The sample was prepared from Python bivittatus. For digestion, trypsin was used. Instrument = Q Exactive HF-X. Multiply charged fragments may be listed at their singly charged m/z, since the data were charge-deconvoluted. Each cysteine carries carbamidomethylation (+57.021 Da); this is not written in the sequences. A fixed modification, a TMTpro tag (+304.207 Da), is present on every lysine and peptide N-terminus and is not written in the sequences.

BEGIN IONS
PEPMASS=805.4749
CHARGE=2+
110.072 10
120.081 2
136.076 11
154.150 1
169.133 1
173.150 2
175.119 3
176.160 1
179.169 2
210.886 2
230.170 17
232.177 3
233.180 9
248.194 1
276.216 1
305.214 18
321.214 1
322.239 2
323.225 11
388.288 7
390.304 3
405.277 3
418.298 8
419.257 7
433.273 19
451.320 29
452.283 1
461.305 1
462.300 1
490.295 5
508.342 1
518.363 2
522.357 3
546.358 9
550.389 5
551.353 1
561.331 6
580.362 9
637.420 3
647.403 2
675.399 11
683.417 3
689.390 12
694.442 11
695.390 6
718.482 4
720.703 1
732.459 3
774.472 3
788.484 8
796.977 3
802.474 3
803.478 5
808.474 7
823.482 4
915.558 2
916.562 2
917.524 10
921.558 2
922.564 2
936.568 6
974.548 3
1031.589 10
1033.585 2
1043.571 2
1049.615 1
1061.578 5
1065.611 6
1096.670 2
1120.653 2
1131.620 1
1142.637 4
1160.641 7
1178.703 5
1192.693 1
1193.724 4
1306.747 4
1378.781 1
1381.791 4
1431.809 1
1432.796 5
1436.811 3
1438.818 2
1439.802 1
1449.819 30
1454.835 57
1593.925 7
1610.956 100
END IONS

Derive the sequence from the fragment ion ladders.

The uncharged mass of the precursor at m/z 805.4749 (2+) is 1608.935 Da.

y ions, from the C-terminus, starting at water plus a proton (19.018):
y1 451.320: +432.302 = K(+304.21)
y2 580.362: +129.042 = E
y3 695.390: +115.028 = possibly D
y4 808.474: +113.084 = L/I
y5 921.558: +113.084 = L/I
y6 1049.615: +128.057 = Q
y7 1120.653: +71.038 = A
Intact peptide (MH+) less the final y ion: 489.29 = possibly A + N, or G + Q, after taking off the terminal +304.21

b ladder, starting at 1.007 for a proton, read from the N-terminus:
b1 419.257: +418.250 = N with the terminal +304.21
b2 490.295: +71.038 = A
b3 561.331: +71.036 = A
b4 689.390: +128.059 = Q
b5 802.474: +113.084 = L/I
b6 915.558: +113.084 = L/I
What is left from the last b ion to MH+ less water: 676.37 = an unread stretch

The steps fix NAAQLL<115.028>EK, where a mass stands for residues that they leave open. Any L could be I.

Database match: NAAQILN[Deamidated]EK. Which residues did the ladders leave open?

The gap of 115.028 is N[Deamidated], calculated 115.027.
Whole peptide: calculated 1608.933 Da, measured 1608.935.

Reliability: very strong, 99%
Assignments: 451.32 y1; 305.21 tag ion; 689.39 b4; 580.36 y2; 808.47 y4; 419.26 b1; 695.39 y3; 561.33 b3; 490.30 b2; 802.47 b5; 1120.65 y7; 915.56 b6; 921.56 y5; 1049.62 y6; 462.30 a2